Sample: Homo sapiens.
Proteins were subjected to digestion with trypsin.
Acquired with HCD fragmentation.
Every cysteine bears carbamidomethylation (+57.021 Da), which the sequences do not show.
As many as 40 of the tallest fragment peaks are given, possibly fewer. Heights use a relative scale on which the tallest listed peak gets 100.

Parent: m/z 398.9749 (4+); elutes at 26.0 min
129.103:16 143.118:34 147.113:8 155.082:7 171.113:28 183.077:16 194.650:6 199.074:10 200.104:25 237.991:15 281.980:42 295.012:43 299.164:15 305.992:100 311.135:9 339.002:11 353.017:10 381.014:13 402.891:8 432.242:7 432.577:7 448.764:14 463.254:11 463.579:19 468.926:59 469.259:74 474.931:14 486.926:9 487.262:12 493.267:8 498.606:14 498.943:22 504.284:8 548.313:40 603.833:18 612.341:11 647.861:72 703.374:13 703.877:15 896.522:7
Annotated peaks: 129.10 = y1-H2O, 143.12 = a2, 147.11 = y1, 171.11 = b2, 194.65 = y3^2, 432.24 = y11^3, 432.58 = y11^3 13C, 448.76 = y7^2, 474.93 = y12^3, 498.61 = y13^3, 498.94 = y13^3 13C, 504.28 = y8-NH3^2, 548.31 = y9^2, 603.83 = y10-NH3^2, 612.34 = y10^2, 647.86 = y11^2, 703.37 = y12-NH3^2, 703.88 = y12-NH3^2 13C, 896.52 = y7
What it could be:
  VAQAQAQHELEIKK (confidence 99%)
Modifications: none
Theoretical neutral mass: 1591.8682 Da
Cleavages seen: 8 of 13
From protein: Centrosomal protein of 131 kDa (CEP131, Q9UPN4)
Location: 666-679
Protein's organism: Homo sapiens
Neutral mass: 1591.870 Da